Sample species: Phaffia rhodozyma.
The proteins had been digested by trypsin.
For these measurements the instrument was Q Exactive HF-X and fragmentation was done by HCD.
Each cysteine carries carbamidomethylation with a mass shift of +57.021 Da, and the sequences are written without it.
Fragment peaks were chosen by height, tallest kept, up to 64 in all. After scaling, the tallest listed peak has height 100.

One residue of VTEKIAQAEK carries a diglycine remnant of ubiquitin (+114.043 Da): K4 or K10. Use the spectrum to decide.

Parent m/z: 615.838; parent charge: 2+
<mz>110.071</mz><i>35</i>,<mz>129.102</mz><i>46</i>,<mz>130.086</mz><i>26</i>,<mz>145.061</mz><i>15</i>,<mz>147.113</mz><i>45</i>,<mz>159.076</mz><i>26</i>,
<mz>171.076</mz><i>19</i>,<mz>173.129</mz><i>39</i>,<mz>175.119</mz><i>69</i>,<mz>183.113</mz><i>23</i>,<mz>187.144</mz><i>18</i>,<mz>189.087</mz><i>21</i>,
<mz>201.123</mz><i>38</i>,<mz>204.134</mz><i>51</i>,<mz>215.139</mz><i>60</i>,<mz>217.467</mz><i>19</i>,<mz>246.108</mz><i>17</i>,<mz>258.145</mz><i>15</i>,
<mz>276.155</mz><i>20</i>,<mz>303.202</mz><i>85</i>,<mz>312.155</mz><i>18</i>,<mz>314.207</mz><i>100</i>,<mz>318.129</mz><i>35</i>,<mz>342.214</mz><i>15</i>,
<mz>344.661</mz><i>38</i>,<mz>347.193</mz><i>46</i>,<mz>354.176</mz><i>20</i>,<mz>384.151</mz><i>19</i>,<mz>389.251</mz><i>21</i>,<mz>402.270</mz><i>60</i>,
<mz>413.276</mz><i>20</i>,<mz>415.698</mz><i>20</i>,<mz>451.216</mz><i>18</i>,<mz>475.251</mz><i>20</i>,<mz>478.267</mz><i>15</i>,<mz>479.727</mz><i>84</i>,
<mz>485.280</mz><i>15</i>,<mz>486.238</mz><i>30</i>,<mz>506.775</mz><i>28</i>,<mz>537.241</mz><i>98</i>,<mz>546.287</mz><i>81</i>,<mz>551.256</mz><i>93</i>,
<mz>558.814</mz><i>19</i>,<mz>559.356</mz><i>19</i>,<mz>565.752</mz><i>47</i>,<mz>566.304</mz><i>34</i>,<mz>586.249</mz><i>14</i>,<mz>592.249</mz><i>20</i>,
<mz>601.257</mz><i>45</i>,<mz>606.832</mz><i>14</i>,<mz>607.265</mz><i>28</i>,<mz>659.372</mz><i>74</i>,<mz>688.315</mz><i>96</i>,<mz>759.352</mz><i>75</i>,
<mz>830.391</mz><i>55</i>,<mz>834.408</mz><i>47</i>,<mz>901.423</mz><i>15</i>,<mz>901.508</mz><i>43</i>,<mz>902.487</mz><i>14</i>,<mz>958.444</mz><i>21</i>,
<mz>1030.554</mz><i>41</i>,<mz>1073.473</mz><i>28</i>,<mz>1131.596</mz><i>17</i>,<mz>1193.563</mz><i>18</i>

Localized to K4: VTEK(gg)IAQAEK. Putting the modification on K4 matches y3 at 347.193, y5 at 546.287 and y6 at 659.372; putting it on K10 does not.

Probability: 99%
Interpreted peaks: y1-H2O 129.10, y1-NH3 130.09, y1 147.11, a2 173.13, b2-H2O 183.11, b2 201.12, y2-H2O 258.15, y2 276.16, b3-H2O 312.16, y3 347.19, y4 475.25, b8^2 478.27, y8-H2O^2 506.78, y5 546.29, y9^2 566.30, p-H2O^2 606.83, y6 659.37, y7 901.51, y8 1030.55, y9 1131.60